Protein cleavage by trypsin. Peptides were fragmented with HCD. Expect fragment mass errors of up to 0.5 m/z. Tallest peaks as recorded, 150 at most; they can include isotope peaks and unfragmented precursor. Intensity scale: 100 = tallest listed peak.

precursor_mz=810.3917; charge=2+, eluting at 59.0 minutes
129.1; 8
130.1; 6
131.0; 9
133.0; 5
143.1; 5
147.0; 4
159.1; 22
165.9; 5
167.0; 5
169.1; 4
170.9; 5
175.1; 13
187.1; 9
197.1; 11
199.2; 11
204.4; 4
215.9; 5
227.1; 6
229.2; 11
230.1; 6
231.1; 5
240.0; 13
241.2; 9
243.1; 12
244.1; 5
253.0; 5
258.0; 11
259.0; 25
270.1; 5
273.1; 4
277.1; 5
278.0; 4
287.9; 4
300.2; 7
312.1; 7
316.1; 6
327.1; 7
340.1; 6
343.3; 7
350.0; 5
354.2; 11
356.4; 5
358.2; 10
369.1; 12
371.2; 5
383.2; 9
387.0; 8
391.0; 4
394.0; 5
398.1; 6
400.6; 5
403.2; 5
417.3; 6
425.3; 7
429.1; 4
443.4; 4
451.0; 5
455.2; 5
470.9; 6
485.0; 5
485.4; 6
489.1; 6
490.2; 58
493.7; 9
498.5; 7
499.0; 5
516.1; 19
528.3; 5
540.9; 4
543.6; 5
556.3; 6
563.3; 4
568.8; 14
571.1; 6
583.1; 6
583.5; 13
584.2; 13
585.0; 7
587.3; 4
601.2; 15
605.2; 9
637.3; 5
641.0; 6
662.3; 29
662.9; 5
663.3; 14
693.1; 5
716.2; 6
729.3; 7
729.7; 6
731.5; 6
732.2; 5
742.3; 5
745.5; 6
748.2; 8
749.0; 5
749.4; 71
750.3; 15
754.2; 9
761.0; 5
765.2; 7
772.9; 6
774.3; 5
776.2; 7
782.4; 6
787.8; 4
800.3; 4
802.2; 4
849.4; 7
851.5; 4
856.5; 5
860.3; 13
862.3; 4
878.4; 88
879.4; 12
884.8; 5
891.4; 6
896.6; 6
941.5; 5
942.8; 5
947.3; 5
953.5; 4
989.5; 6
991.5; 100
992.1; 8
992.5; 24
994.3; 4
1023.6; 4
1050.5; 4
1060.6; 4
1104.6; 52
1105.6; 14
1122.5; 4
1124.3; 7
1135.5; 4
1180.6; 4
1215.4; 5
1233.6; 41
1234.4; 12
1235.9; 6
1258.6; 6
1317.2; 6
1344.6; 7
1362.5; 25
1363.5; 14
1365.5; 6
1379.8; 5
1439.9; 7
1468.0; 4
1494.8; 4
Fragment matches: y1 +R = 175.1, y3 +VE = 403.2, y4 +S = 490.2, y5 +D = 605.2, y6 +G = 662.3, y7 +S = 749.4, y8 +E = 878.4, y9 +L = 991.5, y10 +L = 1104.6, y11 +E = 1233.6, y12 +E = 1362.5, b2 +SA = 159.1, b5 +VEE = 516.1, b7 +LL = 742.3, y5-18 = 587.3, y12-18 = 1344.6, b3-18 = 240.0, b4-18 = 369.1, a2 = 131.0, a6 = 601.2, y7+i = 750.3, y8+i = 879.4, y10+i = 1105.6, y11+i = 1234.4, y12+i = 1363.5
Proposed peptides: {"SAVEELLESGDSVER": "confident, 99%"}
Modifications: none; Elemental formula: C66H110N18O29; Theoretical neutral mass: 1618.7686 Da; Intensity explained: 45%; Backbone bonds with an ion: 12 of 14; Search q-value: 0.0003; Measured neutral mass: 1618.769 Da; Order taken from the database: S1-A2, V13-E14